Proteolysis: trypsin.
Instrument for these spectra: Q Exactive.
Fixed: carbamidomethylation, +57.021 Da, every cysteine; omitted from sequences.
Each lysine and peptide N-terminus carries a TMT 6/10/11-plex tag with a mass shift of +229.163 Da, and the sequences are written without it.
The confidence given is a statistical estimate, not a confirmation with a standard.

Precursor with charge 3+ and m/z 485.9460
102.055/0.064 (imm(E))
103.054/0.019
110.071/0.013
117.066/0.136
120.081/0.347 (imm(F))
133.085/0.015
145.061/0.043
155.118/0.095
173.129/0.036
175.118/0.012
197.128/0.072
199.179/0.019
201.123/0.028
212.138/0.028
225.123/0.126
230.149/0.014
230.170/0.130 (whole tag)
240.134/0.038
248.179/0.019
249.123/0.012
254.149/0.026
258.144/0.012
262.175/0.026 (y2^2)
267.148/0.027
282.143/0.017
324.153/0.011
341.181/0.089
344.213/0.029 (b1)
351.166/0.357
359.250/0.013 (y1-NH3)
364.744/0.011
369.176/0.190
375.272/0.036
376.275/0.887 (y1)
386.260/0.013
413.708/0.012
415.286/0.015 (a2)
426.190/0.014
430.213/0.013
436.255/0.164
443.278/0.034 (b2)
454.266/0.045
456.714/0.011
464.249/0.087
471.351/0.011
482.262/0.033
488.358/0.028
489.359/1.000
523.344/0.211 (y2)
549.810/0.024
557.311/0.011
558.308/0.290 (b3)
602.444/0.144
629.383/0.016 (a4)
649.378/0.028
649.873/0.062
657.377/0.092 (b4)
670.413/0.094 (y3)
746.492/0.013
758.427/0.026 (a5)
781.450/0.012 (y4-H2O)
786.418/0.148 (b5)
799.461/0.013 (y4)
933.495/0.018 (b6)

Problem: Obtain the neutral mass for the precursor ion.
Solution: (m/z − 1.00728) × 3 = 1454.816 Da.

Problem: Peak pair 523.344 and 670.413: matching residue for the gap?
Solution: The gap amounts to 147.069; the matching residue is phenylalanine (F) at residue mass 147.068.

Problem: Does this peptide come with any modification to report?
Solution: None to report.

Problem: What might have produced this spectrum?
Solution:
1. NVDVEFFK (prob. 99%)

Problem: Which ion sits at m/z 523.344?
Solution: The m/z 523.344 peak is y2, meaning the last 2 residues (FK), charge 1+.